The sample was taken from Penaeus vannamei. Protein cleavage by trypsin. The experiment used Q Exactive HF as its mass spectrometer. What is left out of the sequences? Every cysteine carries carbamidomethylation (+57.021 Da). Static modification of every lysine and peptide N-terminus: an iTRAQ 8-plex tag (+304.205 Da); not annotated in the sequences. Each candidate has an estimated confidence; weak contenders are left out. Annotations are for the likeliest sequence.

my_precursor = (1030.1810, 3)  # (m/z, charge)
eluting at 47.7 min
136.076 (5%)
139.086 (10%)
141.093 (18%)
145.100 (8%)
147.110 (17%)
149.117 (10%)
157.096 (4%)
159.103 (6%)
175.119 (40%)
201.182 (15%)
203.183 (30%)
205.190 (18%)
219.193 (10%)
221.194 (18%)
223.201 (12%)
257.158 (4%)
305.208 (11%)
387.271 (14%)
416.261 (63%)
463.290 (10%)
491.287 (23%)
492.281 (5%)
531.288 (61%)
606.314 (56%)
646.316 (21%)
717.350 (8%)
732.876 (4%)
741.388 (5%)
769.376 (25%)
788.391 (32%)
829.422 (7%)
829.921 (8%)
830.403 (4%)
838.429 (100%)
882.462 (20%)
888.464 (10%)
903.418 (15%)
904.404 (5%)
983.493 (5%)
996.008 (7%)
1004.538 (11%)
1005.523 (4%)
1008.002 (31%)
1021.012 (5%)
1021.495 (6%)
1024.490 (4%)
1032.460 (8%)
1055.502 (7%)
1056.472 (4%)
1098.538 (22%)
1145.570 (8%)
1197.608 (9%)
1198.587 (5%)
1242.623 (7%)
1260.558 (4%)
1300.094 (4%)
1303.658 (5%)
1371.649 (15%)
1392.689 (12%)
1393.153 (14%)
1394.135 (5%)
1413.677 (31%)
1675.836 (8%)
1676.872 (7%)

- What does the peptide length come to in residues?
  Peptide length = 22 residues.

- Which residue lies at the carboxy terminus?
  R, that is, arginine.

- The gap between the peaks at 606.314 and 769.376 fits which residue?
  Delta = 163.062; match: tyrosine (Y) (residue mass 163.063).

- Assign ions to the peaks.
  Y immonium	136.076
y1	175.119
y2-NH3	257.158
y4	416.261
a1	463.290
b1	491.287
y5	531.288
b2	606.314
y6	646.316
y7	717.350
y11^2	732.876
a3	741.388
b3	769.376
y8	788.391
y13-H2O^2	829.422
y13-NH3^2	829.921
y13^2	838.429
b4	882.462
y9	903.418
y16^2	996.008
p-NH3^3	1024.490
y10	1032.460
b6	1098.538
b7	1197.608
b9	1413.677
y13	1675.836

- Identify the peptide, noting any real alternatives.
  WDYITDVTDPNKEDAAN[Deamidated]DAAVR, 99%

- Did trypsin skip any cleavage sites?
  The sequence shows 1: after K12.